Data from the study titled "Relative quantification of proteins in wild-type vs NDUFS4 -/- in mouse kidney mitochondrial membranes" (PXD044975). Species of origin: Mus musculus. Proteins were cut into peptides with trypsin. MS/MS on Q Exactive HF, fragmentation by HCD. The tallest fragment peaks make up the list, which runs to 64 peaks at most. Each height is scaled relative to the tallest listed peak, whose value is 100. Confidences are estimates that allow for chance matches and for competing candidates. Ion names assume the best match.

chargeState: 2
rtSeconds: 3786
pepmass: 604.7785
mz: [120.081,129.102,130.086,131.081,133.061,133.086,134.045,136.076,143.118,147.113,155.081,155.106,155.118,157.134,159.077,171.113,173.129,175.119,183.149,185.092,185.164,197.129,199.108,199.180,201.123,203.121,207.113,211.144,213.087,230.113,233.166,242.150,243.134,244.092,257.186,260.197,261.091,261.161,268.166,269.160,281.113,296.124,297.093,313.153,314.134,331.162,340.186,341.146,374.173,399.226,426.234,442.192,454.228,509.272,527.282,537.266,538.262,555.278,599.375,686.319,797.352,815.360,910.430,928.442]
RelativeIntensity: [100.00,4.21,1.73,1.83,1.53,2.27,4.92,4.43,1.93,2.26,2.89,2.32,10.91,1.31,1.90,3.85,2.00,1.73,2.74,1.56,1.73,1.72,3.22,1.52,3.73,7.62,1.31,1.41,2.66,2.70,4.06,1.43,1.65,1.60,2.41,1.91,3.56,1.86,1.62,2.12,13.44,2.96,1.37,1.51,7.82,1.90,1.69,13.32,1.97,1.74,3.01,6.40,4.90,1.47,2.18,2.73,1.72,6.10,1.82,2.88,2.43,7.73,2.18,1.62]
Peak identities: 120.081 is F immonium; 134.045 is y(1); 171.113 is a(2); 185.092 is PD-CO internal; 199.108 is b(2); 213.087 is PD internal; 233.166 is LF-CO internal; 242.150 is QI internal; 243.134 is EL internal; 244.092 is DQ internal; 261.091 is ME internal; 261.161 is LF internal; 281.113 is y(2); 296.124 is b(3)-H2O; 314.134 is b(3); 341.146 is PDQ internal; 374.173 is IME internal; 442.192 is b(4); 454.228 is PDQI internal; 527.282 is a(5); 537.266 is b(5)-H2O; 555.278 is b(5); 686.319 is b(6); 797.352 is b(7)-H2O; 815.360 is b(7); 910.430 is b(8)-H2O; 928.442 is b(8)
Ranking:
1. TPDQIMELFD, probability 99%
Mods: none; Molecular formula: C53H81N11O19S; Calculated mass: 1207.5431 Da; Precursor error: -0.5 ppm; Cleavages seen: 8 of 9; From protein: Aminopeptidase N (Anpep, P97449); Residues: 463-472; Observed mass: 1207.542 Da; Termini: one end was not made by the enzyme